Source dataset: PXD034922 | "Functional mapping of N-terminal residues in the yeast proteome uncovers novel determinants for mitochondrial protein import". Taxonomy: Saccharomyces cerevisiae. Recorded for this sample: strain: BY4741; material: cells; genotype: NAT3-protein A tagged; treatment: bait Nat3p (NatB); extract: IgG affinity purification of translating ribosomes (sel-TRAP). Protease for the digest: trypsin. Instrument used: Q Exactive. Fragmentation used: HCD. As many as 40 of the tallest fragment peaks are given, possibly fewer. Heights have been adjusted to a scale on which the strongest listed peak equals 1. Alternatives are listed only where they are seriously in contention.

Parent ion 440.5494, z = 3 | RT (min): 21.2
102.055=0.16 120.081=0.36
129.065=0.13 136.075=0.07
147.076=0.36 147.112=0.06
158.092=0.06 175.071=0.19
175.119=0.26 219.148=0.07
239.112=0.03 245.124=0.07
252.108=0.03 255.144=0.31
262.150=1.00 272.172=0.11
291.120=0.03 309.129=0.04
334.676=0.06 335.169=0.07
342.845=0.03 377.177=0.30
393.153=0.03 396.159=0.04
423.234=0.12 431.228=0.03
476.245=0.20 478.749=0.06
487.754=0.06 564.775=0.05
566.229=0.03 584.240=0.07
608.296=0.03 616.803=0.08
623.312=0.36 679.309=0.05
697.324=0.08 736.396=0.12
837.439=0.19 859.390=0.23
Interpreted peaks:
m/z 175.119: y_1 +R
m/z 262.150: y_2 +S
m/z 377.177: y_3 +D
m/z 476.245: y_4 +V
m/z 623.312: y_5 +F
m/z 736.396: y_6 +I
m/z 837.439: y_7 +T
m/z 487.754: y_8^2 +H
m/z 616.803: y_11^2 +SGN
m/z 175.071: b_2 +SS
m/z 584.240: b_6
m/z 697.324: b_7 +I
m/z 158.092: y_1-NH3
m/z 245.124: y_2-NH3
m/z 478.749: y_8-H2O^2
m/z 564.775: y_10-NH3^2
m/z 566.229: b_6-H2O
m/z 679.309: b_7-H2O
m/z 147.076: a_2
m/z 239.112: int HT
m/z 252.108: int NH
m/z 309.129: int GNH
m/z 396.159: int SGNH
m/z 120.081: Imm-F
Interpretation: SSGNHTIFVDSR (very strong)
Formula: C55H86N18O20
Calculated mass: 1318.6266 Da
Intensity explained: 72%
Bond coverage: 10 of 11